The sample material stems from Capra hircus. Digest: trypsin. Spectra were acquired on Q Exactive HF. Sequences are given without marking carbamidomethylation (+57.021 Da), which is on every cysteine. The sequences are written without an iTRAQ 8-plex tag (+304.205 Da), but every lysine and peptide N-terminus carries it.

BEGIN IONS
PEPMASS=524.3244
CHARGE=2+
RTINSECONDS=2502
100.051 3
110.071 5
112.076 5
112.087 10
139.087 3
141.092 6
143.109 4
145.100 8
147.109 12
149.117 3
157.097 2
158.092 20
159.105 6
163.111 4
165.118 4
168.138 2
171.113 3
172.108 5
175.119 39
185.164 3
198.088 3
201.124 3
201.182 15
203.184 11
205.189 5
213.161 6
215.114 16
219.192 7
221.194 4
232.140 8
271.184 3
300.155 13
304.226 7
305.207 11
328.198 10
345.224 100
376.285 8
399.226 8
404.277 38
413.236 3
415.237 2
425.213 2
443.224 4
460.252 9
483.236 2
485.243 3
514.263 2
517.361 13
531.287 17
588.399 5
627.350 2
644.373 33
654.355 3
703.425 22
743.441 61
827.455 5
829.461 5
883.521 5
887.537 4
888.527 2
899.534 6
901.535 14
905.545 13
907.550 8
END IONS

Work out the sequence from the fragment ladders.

A precursor at m/z 524.3244 with charge 2+ means a neutral mass of 1046.634 Da.

We read the y series from the C-terminus, starting from water plus a proton (19.018):
y1 175.119: +156.101 = R
y2 232.140: +57.021 = G
y3 345.224: +113.084 = L/I
y4 460.252: +115.028 = D
y5 531.287: +71.035 = A
y6 644.373: +113.086 = L/I
Remaining mass between the last y ion and MH+: 403.27 = V with the terminal +304.21

The b ions, taken from the N-terminus, build up from a proton (1.007):
b1 404.277: +403.270 = V with the terminal +304.21
b2 517.361: +113.084 = L/I
b3 588.399: +71.038 = A
b4 703.425: +115.026 = D
From the end of the b ladder to the whole peptide (MH+, less water): 326.21 = residues left unassigned

Peptide match VLADLGR; calc. mass 1046.639 Da. Caveat: nothing in these steps tells L from I.

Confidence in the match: 99%
Peaks accounted for: 112.087 (imm. R-NH3), 158.092 (y1-NH3), 171.113 (int. LG), 175.119 (y1), 215.114 (y2-NH3), 232.140 (y2), 300.155 (int. LAD), 328.198 (y3-NH3), 345.224 (y3), 376.285 (a1), 404.277 (b1), 413.236 (int. LADL), 443.224 (y4-NH3), 460.252 (y4), 514.263 (y5-NH3), 517.361 (b2), 531.287 (y5), 588.399 (b3), 627.350 (y6-NH3), 644.373 (y6), 703.425 (b4)